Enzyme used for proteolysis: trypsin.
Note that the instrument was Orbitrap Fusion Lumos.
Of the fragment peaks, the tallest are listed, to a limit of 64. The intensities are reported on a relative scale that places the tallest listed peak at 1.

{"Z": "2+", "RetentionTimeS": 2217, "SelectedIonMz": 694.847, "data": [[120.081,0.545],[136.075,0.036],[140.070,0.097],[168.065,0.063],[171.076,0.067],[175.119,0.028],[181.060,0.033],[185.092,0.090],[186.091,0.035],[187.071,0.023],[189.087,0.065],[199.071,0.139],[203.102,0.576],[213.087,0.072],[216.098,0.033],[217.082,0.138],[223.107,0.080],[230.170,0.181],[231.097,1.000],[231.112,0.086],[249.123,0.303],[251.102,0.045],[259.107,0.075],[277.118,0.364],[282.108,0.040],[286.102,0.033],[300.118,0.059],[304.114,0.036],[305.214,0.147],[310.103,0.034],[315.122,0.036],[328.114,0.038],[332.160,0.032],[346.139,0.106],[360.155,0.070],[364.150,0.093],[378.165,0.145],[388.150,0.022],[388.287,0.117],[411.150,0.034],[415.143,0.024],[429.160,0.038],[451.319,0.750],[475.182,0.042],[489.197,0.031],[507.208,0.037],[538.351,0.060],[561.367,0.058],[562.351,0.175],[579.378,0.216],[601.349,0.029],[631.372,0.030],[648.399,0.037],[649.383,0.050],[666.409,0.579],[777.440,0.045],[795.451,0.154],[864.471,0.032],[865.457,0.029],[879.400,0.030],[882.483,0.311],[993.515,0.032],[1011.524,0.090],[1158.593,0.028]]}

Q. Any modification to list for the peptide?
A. Yes, record a TMTpro tag on K9.

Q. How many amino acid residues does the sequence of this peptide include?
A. 9 residues in total.

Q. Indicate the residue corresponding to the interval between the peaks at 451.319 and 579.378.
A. The spacing of 128.059 matches glutamine (Q), whose residue mass is 128.059.

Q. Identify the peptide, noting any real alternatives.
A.
* TEFESESQK[TMTpro] (confident, 99%)

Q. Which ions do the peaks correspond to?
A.
imm(F)	120.08
internal ES-CO	189.09
internal ES-H2O	199.07
a2	203.10
b2-H2O	213.09
internal SQ	216.10
internal ES	217.08
b2	231.10
internal EF-CO	249.12
internal EF-H2O	259.11
internal EF	277.12
internal SES-H2O	286.10
internal SES	304.11
intact tag	305.21
internal FES-H2O	346.14
b3-H2O	360.16
internal FES	364.15
b3	378.17
y1	451.32
b4-H2O	489.20
b4	507.21
y2-H2O	561.37
y2-NH3	562.35
y2	579.38
y3-H2O	648.40
y3-NH3	649.38
y3	666.41
y4-H2O	777.44
y4	795.45
y5-H2O	864.47
y5-NH3	865.46
y5	882.48
y6-H2O	993.52
y6	1011.52
y7	1158.59

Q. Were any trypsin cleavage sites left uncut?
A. It has none.